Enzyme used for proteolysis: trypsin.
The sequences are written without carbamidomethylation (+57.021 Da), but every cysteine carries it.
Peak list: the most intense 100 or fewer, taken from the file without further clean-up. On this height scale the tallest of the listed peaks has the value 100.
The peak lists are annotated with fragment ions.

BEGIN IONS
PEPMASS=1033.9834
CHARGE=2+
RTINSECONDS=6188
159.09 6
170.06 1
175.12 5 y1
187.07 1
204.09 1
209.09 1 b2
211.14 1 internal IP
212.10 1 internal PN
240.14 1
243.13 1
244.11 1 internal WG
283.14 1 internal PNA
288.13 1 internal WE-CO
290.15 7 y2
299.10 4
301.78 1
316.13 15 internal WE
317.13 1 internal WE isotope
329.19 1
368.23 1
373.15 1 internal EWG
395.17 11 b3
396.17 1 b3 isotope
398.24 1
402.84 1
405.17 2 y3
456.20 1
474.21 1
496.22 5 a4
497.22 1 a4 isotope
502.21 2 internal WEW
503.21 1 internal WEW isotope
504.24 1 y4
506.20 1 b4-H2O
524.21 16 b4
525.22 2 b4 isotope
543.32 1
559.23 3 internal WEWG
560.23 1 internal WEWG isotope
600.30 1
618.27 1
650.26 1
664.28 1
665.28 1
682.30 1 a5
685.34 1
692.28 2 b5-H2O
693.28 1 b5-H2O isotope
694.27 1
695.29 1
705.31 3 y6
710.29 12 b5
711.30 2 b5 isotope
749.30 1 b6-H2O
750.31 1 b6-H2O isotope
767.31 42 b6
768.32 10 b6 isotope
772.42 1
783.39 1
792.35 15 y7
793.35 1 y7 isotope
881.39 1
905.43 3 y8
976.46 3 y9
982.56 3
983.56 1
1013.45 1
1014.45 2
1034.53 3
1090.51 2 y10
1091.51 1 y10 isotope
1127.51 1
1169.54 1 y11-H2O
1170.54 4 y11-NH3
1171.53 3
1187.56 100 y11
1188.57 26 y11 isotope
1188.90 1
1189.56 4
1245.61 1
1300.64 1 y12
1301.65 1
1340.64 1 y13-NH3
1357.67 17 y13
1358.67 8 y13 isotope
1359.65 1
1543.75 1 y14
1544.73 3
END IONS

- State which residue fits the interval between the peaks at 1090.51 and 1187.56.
  For a gap of 97.05, the match is proline (P), with residue mass 97.05.

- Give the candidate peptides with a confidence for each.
  [Gln->pyro-Glu]-QPWEWGIPNAISSNVDDR
Confidence in the match: firm
Competing matches: n/a

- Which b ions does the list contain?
  b2, b3, b4, b5 and b6.